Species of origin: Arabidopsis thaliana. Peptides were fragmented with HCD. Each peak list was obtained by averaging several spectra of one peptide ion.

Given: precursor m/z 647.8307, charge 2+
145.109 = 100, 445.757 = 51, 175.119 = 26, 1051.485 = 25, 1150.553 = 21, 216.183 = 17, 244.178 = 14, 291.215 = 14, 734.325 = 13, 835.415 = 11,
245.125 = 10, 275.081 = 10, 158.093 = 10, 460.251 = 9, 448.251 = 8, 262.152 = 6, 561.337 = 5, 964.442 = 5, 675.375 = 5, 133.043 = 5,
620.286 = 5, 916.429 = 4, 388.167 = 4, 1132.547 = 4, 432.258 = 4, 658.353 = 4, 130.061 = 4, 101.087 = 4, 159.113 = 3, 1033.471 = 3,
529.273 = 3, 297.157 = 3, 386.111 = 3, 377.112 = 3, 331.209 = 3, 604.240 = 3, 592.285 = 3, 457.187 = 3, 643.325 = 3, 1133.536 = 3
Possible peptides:
  [iTRAQ4plex]-VSEC[Carbamidomethyl]NLSVSR | high, 99%
Matched intensity: 71% | Bond coverage: 8 of 9 | Order not shown by the fragments: S7-V8
Peak annotations: {"175.119": "y_1 +R", "262.152": "y_2 +S", "448.251": "y_4 +SV", "561.337": "y_5 +L", "675.375": "y_6 +N", "835.415": "y_7 +C[Carbamidomethyl]", "964.442": "y_8 +E", "1051.485": "y_9 +S", "244.178": "b_1 +[iTRAQ4plex]-V", "331.209": "b_2 +S", "460.251": "b_3 +E", "620.286": "b_4 +C[Carbamidomethyl]", "734.325": "b_5 +N", "158.093": "y_1-NH3", "245.125": "y_2-NH3", "658.353": "y_6-NH3", "916.429": "b_7-H2O", "216.183": "a_1", "432.258": "a_3", "592.285": "a_4", "275.081": "internal-C[Carbamidomethyl]N", "377.112": "internal-SEC[Carbamidomethyl]", "388.167": "internal-C[Carbamidomethyl]NL", "133.043": "Imm-C(cam)", "145.109": "tag ion"}